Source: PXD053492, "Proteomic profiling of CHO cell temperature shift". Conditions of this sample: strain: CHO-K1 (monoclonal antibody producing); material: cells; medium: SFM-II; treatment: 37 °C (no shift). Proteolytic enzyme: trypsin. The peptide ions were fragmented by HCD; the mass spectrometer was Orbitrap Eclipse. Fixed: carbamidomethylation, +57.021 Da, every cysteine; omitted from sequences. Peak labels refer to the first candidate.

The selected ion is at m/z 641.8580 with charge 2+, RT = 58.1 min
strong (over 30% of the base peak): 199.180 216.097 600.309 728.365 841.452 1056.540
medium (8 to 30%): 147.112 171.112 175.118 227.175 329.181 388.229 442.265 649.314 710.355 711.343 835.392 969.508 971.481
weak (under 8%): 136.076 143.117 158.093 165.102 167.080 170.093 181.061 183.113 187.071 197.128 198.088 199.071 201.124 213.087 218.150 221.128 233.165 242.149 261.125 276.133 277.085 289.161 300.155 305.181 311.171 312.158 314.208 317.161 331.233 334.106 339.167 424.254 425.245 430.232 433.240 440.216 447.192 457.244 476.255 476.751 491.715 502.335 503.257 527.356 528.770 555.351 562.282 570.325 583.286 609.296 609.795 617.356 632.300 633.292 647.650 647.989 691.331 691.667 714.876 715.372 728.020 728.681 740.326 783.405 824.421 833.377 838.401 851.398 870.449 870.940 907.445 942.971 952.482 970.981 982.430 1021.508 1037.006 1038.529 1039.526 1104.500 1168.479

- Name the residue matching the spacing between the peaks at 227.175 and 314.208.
  With a residue mass of 87.032, serine (S) matches the gap of 87.033.

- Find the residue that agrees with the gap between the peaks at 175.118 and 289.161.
  The gap equals 114.043 and corresponds to asparagine (N), which has a residue mass of 114.043.

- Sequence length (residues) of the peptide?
  The peptide is 11 residues long.

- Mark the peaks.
  175.118 -> y1 +R | 289.161 -> y2 +N | 388.229 -> y3 +V | 503.257 -> y4 +D | 600.309 -> y5 +P | 728.365 -> y6 +Q | 841.452 -> y7 +I | 969.508 -> y8 +Q | 1056.540 -> y9 +S | 528.770 -> y9++ | 227.175 -> b2 +LI | 314.208 -> b3 +S | 442.265 -> b4 +Q | 555.351 -> b5 +I | 158.093 -> y1-NH3 | 583.286 -> y5-NH3 | 710.355 -> y6-H2O | 711.343 -> y6-NH3 | 824.421 -> y7-NH3 | 952.482 -> y8-NH3 | 476.255 -> y8-H2O++ | 1038.529 -> y9-H2O | 424.254 -> b4-H2O | 199.180 -> a2 | 527.356 -> a5 | 183.113 -> internal-IS-H2O | 198.088 -> internal-SQ-H2O | 201.124 -> internal-IS | 213.087 -> internal-PD | 216.097 -> internal-SQ | 242.149 -> internal-QI | 311.171 -> internal-ISQ-H2O | 329.181 -> internal-ISQ

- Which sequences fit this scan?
  LISQIQPDVNR (firm)

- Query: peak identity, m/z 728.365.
  The peak at m/z 728.365 belongs to y6, i.e. the last 6 residues (QPDVNR), charge 1+.